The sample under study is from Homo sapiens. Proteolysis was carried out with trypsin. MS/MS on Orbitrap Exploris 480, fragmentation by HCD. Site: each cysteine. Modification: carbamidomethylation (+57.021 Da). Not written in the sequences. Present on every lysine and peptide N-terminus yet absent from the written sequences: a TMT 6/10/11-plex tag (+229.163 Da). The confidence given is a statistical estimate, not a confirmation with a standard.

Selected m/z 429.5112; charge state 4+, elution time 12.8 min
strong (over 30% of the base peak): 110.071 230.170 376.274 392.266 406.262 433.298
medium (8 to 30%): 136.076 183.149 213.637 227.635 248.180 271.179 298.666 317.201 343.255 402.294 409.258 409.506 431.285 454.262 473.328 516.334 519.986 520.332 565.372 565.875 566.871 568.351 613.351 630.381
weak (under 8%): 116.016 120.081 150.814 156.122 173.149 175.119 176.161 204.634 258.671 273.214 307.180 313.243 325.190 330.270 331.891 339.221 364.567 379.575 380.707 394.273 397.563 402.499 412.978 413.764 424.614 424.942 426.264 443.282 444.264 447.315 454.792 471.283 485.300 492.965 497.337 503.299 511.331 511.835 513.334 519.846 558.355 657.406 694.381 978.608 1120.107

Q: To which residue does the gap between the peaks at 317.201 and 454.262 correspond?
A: The two peaks differ by 137.061; this matches histidine (H), residue mass 137.059.

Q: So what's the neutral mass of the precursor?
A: Mass (neutral) 1714.016 Da, computed as (m/z − 1.00728) × 4.

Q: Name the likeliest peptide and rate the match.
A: SHKPLNM(+15.99)GK - almost certain

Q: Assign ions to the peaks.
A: 110.071 immonium H, 227.635 b2 2+, 230.170 cleaved tag, 271.179 b3 3+, 317.201 b1, 325.190 int(PLN), 376.274 y1, 406.262 b3 2+, 426.264 a2, 433.298 y2, 454.262 b2, 454.792 b4 2+, 511.331 b5 2+, 511.835 b5 2+ isotope, 516.334 y3-CH4SO, 568.351 b6 2+, 630.381 y4-CH4SO, 694.381 y4

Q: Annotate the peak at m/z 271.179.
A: m/z 271.179 is assigned as b3 3+, that is, the first 3 residues (SHK), charge 3+.